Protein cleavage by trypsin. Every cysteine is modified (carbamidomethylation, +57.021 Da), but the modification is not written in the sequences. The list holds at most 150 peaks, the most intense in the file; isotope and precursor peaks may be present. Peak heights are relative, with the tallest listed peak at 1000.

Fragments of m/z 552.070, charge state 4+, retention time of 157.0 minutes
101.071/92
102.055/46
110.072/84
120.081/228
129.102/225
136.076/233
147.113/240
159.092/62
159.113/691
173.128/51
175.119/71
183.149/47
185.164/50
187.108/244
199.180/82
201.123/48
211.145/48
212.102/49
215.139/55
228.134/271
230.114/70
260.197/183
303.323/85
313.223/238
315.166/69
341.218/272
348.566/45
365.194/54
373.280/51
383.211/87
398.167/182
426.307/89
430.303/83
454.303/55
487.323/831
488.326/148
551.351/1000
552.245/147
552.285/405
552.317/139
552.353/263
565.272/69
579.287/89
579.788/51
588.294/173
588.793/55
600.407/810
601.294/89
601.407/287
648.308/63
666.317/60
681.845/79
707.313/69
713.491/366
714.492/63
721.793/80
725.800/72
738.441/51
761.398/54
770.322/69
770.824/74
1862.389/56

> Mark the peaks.
y1 at 147.113, y2 at 260.197, y3 at 373.280, y4 at 430.303, y5 at 487.323, y6 at 600.407, y7 at 713.491, b2 at 187.108, b3 at 315.166, b6 at 601.294, y1-H2O at 129.102, a2 at 159.113, internal QT-H2O at 212.102, internal TI at 215.139, internal VQ at 228.134, internal QT at 230.114, internal IIN at 341.218, internal INH at 365.194, imm(Q) at 101.071, imm(E) at 102.055, imm(H) at 110.072, y5 isotope at 488.326, y6 isotope at 601.407, y7 isotope at 714.492

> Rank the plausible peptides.
1. SVQTNAIINHAETIILGGLIK, confident, 99%

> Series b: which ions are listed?
b2, b3 and b6.

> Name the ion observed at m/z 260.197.
The identity of the m/z 260.197 peak is y2: the last 2 residues (IK), charge 1+.

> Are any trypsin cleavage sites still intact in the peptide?
Missed sites: 0.